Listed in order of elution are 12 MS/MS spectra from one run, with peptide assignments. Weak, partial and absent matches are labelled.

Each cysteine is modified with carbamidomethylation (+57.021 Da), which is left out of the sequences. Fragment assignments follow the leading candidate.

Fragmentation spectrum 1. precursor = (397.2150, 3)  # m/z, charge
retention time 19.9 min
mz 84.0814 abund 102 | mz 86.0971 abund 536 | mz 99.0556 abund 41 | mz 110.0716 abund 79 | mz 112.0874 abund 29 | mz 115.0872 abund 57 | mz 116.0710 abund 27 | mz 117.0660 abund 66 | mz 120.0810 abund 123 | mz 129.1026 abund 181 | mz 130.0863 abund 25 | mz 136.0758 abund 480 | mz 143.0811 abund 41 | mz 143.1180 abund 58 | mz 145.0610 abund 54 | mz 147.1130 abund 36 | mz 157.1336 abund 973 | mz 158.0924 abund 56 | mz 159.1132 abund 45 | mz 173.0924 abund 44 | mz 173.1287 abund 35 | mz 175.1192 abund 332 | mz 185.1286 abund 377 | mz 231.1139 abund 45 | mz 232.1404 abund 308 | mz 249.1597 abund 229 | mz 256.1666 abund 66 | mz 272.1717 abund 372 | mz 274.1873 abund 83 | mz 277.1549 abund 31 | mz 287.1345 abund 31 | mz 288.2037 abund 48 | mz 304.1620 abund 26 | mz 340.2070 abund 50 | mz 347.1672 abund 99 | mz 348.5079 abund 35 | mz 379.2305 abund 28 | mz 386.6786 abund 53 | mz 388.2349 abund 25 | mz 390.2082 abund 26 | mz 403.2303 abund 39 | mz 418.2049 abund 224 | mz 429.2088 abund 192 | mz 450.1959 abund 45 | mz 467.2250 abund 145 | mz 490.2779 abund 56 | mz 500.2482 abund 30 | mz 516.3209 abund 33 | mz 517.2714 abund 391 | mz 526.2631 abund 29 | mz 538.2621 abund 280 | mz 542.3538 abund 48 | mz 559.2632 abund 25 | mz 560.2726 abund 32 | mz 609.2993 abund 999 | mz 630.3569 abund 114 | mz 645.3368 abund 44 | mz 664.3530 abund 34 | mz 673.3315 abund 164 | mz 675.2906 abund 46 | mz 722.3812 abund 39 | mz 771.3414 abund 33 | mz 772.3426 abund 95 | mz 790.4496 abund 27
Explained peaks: none made
Ranking: no reliable match
Measured neutral mass: 1188.623 Da

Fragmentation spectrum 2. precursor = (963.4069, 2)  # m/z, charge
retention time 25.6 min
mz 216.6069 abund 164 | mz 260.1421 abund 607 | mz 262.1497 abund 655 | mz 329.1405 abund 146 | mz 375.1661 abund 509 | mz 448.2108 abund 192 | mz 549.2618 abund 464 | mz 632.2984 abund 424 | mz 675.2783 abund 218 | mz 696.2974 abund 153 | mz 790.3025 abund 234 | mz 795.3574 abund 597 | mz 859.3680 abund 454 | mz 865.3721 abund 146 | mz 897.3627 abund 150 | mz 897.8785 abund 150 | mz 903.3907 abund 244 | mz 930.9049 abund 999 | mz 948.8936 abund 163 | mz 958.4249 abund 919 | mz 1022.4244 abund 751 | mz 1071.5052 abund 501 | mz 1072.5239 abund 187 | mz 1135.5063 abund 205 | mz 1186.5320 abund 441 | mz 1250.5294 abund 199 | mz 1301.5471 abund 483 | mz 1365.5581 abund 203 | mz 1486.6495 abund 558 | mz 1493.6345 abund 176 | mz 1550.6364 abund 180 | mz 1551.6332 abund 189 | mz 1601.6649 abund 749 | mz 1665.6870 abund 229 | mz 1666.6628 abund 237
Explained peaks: 262.1497 = y2 +SR, 448.2108 = y4 +GE, 549.2618 = y5 +T, 696.2974 = y6 +M[Oxidation], 859.3680 = y7 +Y, 1022.4244 = y8 +Y, 1135.5063 = y9 +I, 1250.5294 = y10 +D, 1365.5581 = y11 +D, 1493.6345 = y12 +Q, 1550.6364 = y13 +G, 1665.6870 = y14 +D, 260.1421 = b2 +MK, 375.1661 = b3 +D, 675.2783 = b6 +GQD, 790.3025 = b7 +D, 903.3907 = b8 +I, 632.2984 = y6-64, 795.3574 = y7-64, 958.4249 = y8-64, 1071.5052 = y9-64, 1186.5320 = y10-64, 1486.6495 = y13-64, 1601.6649 = y14-64, 930.9049 = precursor-64^2, 1551.6332 = y13 M+1
Ranking:
1. MKDGQDDIYYM[Oxidation]TGESR isolated at M+1 (highly likely)
Monoisotopic mass: 1923.7979 Da; Intensity explained: 86%; Backbone bonds with an ion: 12 of 15; Measured neutral mass: 1924.799 Da (M+1 peak); Residues whose order the peaks leave open: M1-K2, G13-E14, S15-R16

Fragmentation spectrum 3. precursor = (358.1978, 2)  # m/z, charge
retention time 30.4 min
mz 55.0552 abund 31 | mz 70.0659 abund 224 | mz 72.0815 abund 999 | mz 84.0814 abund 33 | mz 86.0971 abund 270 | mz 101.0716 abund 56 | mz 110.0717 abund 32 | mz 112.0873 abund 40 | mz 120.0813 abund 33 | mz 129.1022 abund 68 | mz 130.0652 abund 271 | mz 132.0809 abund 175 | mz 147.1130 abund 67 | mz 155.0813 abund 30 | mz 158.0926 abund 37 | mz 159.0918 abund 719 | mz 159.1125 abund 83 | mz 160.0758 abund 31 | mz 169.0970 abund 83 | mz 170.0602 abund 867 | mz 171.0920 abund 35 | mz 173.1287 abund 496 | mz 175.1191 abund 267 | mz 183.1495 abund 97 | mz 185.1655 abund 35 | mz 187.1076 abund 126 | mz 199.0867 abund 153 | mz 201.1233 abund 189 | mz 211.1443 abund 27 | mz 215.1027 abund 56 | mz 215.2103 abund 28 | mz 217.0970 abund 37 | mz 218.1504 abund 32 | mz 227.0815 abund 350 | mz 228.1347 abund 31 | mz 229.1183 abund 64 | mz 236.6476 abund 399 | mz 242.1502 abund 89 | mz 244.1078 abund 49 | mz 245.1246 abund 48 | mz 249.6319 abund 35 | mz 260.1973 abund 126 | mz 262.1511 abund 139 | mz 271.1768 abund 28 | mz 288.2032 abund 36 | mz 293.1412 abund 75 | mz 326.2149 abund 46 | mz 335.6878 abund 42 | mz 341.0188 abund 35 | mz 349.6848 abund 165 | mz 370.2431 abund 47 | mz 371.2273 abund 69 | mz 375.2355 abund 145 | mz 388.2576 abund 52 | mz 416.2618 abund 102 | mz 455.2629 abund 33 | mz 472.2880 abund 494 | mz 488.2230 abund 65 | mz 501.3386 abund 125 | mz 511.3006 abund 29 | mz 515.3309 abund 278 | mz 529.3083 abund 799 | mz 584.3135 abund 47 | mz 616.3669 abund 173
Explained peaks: none made
Ranking: unknown
Measured neutral mass: 714.381 Da

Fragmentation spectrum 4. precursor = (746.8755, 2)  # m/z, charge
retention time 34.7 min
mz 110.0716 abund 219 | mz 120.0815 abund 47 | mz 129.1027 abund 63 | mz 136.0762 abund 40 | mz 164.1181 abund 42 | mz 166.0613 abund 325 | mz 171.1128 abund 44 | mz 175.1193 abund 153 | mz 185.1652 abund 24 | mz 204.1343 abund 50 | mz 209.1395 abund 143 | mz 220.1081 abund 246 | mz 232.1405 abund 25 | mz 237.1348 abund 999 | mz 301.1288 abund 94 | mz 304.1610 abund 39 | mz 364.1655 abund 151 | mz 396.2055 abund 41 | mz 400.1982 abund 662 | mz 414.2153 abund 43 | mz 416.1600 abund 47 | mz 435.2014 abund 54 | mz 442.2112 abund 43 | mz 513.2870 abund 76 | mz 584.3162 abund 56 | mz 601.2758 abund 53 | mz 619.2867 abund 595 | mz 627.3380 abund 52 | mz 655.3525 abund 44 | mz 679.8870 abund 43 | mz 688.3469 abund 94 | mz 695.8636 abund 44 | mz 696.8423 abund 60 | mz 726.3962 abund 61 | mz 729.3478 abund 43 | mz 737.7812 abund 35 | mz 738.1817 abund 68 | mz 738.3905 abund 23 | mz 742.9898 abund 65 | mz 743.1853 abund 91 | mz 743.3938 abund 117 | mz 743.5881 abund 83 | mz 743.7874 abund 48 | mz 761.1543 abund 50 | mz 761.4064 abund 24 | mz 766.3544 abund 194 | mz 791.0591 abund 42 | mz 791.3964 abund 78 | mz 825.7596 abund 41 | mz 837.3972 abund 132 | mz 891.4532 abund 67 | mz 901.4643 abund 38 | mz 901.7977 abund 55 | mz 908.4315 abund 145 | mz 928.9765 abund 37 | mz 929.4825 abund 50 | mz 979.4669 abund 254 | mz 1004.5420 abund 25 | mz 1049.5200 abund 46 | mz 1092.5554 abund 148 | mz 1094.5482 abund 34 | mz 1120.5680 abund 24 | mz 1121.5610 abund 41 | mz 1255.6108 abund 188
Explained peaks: none made
Ranking: no peptide assigned
Measured neutral mass: 1491.736 Da
Some peaks fit a peptide that may have been co-isolated: VHYIAAAFPSACGK/2 at m/z 746.37, with 204.1343 = y2, 237.1348 = b2, 364.1655 = y3, 400.1982 = b3, 435.2014 = y4, 584.3162 = b5, 619.2867 = y6, 655.3525 = b6, 726.3962 = b7, 766.3544 = y7, 837.3972 = y8, 908.4315 = y9, 979.4669 = y10, 1092.5554 = y11, 1255.6108 = y12

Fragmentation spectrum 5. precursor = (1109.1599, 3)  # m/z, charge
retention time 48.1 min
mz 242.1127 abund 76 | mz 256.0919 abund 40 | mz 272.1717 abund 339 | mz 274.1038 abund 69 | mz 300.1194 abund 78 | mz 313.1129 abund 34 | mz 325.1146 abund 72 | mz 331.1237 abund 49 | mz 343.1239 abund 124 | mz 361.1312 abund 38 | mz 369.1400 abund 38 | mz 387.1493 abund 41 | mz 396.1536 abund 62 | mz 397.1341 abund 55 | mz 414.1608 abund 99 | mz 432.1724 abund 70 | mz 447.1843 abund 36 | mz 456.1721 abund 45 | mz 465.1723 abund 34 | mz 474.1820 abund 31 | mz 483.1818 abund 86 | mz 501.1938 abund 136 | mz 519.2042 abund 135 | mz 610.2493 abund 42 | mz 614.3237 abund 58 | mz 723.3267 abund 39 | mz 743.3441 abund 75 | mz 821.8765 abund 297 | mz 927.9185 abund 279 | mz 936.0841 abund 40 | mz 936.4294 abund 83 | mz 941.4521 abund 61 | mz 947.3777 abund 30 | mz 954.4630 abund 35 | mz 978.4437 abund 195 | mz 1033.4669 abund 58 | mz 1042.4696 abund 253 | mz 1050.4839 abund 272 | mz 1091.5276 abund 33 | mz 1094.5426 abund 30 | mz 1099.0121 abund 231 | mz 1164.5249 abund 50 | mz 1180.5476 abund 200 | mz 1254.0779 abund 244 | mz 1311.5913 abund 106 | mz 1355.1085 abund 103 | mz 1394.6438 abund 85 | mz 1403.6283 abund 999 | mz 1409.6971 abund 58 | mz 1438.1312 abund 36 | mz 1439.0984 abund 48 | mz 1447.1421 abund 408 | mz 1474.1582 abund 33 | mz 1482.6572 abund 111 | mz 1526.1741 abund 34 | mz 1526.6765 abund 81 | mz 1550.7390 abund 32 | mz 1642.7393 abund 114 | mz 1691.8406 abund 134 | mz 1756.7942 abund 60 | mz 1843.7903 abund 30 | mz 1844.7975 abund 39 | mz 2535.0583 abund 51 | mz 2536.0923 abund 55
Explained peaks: none made
Ranking: not identified
Measured neutral mass: 3324.458 Da

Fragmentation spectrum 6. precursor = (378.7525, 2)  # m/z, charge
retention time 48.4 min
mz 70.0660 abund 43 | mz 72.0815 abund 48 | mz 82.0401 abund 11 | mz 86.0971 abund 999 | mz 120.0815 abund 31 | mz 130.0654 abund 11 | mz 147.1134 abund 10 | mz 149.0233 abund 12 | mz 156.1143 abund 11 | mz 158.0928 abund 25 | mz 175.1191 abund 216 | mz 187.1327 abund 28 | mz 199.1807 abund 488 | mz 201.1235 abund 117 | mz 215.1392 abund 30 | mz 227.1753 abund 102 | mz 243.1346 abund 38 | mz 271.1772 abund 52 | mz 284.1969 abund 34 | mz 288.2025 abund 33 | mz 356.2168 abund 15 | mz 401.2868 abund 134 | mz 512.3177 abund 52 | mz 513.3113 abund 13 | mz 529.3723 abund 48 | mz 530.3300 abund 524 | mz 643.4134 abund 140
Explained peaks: 147.1134 = y1 +K, 529.3723 = y5, 643.4134 = y6 +N, 271.1772 = a3, 284.1969 = internal AIV, 72.0815 = imm V, 86.0971 = imm L/I
Ranking:
1. INAIVVK (about even)
Measured neutral mass: 755.490 Da

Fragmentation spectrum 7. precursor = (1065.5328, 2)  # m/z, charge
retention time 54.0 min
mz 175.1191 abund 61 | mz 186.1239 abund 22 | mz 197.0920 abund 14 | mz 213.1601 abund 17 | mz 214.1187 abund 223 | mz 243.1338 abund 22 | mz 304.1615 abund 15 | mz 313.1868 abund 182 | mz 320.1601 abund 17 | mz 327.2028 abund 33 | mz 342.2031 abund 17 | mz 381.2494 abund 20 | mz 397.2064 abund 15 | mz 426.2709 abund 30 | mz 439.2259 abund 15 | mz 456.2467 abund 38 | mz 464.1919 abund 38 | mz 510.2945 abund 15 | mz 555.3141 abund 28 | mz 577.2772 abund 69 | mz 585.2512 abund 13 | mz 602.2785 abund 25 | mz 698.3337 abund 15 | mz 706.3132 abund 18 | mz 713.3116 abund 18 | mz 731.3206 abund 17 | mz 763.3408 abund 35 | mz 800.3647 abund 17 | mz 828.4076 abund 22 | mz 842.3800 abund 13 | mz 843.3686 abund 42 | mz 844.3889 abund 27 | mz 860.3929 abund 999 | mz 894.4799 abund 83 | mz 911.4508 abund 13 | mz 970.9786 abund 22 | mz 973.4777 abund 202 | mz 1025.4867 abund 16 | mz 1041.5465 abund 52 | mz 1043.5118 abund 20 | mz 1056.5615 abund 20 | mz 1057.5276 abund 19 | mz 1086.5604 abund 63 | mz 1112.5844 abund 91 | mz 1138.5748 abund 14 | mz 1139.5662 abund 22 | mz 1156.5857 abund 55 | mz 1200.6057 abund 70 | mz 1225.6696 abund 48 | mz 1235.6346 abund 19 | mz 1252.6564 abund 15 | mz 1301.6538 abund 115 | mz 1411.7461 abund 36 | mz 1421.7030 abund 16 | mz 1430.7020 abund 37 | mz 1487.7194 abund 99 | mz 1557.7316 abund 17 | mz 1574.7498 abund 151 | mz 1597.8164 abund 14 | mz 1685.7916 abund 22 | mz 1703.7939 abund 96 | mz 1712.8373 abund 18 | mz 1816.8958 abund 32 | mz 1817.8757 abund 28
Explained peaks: none made
Ranking: not identified
Measured neutral mass: 2129.051 Da
Some peaks fit a peptide that may have been co-isolated: VGYVDGEWIAFPTHAELAR/2 at m/z 1066.04, with 175.1191 = y1, 320.1601 = b3, 894.4799 = y8, 1041.5465 = y9, 1112.5844 = y10, 1225.6696 = y11, 1411.7461 = y12, 1597.8164 = y14, 1712.8373 = y15

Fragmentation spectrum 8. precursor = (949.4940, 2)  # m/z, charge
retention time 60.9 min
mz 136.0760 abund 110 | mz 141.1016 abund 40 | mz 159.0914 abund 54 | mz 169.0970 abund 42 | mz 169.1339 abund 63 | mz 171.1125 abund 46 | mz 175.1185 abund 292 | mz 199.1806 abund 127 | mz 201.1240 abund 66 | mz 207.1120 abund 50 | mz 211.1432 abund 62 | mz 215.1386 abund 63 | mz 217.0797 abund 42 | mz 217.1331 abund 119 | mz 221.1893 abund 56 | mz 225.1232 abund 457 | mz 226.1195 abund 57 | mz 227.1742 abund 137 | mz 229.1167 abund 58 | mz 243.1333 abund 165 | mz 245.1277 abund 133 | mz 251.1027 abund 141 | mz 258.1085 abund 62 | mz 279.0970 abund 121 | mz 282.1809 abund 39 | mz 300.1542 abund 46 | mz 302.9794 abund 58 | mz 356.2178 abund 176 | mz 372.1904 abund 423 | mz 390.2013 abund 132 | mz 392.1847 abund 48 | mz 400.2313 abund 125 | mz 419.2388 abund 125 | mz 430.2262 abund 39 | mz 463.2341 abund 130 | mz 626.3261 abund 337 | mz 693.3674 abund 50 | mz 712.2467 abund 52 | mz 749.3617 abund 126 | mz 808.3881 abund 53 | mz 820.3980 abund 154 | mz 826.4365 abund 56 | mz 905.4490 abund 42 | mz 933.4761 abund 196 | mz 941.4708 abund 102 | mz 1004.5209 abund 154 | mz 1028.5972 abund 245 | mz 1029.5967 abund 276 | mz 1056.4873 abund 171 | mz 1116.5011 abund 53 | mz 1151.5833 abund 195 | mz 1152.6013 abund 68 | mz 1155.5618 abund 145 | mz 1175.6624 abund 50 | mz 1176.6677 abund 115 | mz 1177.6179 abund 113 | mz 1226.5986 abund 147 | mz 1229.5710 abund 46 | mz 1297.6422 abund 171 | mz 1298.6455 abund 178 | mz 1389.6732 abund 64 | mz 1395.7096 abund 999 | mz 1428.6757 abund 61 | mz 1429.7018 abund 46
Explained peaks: none made
Ranking: no reliable match
Measured neutral mass: 1896.973 Da
Some peaks fit a peptide that may have been co-isolated: LLELMAAVDDSIPEPQR/2 at m/z 948.99, with 175.1185 = y1, 227.1742 = b2, 356.2178 = b3, 400.2313 = y3, 626.3261 = y5, 826.4365 = y7, 941.4708 = y8, 1155.5618 = y10, 1226.5986 = y11, 1297.6422 = y12, 1428.6757 = y13

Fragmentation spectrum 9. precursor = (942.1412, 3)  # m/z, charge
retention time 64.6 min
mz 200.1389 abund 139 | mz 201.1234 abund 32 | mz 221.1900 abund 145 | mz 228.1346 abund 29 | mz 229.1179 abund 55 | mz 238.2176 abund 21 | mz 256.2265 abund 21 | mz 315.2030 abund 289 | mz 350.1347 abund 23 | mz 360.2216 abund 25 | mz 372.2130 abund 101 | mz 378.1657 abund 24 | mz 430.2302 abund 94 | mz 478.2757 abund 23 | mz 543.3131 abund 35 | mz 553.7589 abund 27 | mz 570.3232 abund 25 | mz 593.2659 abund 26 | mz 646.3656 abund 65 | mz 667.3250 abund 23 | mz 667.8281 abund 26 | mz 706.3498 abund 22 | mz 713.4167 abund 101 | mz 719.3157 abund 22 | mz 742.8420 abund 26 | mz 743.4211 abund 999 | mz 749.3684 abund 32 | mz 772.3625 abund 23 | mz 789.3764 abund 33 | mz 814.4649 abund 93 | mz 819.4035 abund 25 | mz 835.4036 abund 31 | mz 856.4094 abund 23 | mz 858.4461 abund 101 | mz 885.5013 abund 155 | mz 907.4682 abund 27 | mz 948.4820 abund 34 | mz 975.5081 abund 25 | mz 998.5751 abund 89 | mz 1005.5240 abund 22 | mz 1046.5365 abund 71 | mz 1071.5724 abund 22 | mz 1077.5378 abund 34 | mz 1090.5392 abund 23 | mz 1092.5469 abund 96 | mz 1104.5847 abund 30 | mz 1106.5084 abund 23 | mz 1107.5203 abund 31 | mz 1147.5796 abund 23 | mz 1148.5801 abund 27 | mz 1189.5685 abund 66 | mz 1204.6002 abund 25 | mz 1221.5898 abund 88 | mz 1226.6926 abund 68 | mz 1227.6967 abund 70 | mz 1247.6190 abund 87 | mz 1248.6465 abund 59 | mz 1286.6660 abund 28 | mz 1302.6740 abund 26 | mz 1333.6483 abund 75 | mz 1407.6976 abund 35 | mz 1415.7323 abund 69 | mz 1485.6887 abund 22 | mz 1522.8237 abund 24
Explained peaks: none made
Ranking: unknown
Measured neutral mass: 2823.402 Da

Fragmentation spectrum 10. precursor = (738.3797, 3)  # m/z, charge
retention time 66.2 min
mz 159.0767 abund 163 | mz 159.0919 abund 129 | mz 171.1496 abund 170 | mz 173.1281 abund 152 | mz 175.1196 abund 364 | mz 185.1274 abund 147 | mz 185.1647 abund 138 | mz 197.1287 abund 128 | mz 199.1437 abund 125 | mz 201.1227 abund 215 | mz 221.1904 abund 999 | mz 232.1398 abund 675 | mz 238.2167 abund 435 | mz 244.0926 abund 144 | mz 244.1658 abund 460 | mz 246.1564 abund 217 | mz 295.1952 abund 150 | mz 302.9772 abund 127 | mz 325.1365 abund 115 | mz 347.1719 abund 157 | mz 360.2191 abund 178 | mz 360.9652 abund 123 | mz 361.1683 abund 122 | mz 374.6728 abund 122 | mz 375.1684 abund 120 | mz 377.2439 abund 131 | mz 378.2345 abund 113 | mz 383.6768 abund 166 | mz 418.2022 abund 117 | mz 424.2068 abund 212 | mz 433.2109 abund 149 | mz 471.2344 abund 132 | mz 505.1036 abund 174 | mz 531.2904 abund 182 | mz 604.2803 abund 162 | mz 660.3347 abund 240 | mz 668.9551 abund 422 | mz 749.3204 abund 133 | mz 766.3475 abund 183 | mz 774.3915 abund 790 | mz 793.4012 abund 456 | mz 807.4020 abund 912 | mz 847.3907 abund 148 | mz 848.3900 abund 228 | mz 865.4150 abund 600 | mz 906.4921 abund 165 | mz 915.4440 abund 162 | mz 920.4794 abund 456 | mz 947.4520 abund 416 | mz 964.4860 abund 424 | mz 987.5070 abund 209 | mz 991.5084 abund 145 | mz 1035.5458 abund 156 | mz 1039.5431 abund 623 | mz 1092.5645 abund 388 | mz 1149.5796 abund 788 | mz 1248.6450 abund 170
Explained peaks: none made
Ranking: not identified
Measured neutral mass: 2212.117 Da
Some peaks fit a peptide that may have been co-isolated: QEGNHTVVVVGGEIDVYTAPK/3 at m/z 738.04, with 244.1658 = y2, 766.3475 = b7, 865.4150 = b8, 906.4921 = y8, 964.4860 = b9, 1092.5645 = y10, 1149.5796 = y11, 1248.6450 = y12

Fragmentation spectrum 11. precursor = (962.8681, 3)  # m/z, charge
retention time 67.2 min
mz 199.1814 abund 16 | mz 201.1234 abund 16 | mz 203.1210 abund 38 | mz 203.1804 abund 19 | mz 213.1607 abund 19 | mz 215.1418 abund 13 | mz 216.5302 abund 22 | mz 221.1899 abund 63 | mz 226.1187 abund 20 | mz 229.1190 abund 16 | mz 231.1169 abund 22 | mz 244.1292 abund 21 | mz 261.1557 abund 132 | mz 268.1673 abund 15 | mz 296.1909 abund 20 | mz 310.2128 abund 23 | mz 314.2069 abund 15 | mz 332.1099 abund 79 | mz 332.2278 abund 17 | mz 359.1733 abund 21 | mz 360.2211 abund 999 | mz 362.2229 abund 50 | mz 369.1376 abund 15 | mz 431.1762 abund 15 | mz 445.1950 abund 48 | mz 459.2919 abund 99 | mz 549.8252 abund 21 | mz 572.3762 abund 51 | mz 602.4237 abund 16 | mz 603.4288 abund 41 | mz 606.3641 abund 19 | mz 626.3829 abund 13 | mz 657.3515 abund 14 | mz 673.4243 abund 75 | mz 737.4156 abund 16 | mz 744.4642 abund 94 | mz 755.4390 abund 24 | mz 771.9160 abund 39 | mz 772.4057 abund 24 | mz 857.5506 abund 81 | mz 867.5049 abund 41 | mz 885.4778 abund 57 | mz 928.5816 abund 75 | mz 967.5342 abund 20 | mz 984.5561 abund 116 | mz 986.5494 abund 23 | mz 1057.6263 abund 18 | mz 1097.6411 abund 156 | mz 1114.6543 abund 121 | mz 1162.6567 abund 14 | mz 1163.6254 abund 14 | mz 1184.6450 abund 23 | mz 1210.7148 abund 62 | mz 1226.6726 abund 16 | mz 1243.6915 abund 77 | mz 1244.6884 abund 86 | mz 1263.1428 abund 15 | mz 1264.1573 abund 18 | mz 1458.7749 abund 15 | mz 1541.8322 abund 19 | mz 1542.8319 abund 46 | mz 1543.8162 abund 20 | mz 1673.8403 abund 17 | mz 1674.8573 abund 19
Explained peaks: none made
Ranking: no peptide assigned
Measured neutral mass: 2885.582 Da
Some peaks fit a peptide that may have been co-isolated: VMQTSKPLVIISEDVEGEALATLVVNK/3 at m/z 961.86, with 231.1169 = b2, 261.1557 = y2, 359.1733 = b3, 360.2211 = y3, 459.2919 = y4, 572.3762 = y5, 673.4243 = y6, 744.4642 = y7, 772.4057 = b7, 857.5506 = y8, 928.5816 = y9, 984.5561 = b9, 1057.6263 = y10, 1097.6411 = b10, 1114.6543 = y11, 1210.7148 = b11, 1243.6915 = y12, 1541.8322 = b14

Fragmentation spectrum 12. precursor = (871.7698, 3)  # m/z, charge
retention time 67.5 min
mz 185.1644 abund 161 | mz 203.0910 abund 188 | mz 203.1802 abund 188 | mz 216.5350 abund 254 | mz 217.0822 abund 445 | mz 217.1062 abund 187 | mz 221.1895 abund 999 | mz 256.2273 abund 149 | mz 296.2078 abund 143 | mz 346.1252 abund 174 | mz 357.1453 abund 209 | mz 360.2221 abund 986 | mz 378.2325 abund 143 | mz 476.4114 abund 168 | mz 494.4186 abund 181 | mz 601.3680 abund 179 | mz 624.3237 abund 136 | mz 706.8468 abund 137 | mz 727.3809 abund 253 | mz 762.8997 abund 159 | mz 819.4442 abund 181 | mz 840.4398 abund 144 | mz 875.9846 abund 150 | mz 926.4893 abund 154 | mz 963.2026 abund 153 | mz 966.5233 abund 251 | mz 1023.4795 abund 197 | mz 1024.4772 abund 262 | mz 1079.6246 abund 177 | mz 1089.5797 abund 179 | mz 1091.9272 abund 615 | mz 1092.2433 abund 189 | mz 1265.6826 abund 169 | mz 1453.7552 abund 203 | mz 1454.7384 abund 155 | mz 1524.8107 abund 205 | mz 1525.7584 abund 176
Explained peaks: none made
Ranking: no reliable match
Measured neutral mass: 2612.288 Da

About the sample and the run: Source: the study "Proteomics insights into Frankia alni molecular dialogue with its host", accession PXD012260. The sample was taken from Frankia alni ACN14a. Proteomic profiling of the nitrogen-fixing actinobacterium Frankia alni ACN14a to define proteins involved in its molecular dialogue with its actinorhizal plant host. The sample: strain: ACN14a. The proteins had been digested by trypsin. The data come from Q Exactive.